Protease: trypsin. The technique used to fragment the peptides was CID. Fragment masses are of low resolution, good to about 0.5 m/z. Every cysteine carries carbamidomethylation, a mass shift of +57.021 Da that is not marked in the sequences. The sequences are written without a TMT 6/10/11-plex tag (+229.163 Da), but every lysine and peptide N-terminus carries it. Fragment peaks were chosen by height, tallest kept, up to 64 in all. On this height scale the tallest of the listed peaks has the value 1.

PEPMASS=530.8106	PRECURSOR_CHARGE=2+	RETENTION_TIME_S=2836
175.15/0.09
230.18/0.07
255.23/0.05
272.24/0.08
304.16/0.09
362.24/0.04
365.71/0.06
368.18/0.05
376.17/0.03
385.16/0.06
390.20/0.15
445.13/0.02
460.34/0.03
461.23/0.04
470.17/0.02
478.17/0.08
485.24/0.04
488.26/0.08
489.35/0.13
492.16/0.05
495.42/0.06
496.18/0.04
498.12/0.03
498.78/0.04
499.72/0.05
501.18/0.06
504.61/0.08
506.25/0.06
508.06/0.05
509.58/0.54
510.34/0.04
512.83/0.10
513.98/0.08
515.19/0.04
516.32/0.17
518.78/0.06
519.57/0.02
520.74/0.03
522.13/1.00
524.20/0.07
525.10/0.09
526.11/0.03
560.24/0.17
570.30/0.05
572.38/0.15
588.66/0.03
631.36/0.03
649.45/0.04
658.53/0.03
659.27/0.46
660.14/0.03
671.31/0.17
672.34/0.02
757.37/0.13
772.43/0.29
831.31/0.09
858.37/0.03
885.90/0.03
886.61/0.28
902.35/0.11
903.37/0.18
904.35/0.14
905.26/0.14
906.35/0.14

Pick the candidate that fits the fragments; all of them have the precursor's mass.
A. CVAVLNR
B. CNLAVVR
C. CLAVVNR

Select A (CVAVLNR). Matched b and y ions per candidate: 10 for A, 5 for B and 5 for C.

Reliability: 99%
Annotation:
175.15 y1
362.24 a1
385.16 y3-17
390.20 b1
461.23 a2
489.35 b2
501.18 y4
522.13 precursor-18^2
560.24 b3
572.38 y5
659.27 b4
660.14 b4 isotope
671.31 y6
672.34 y6 isotope
772.43 b5
886.61 b6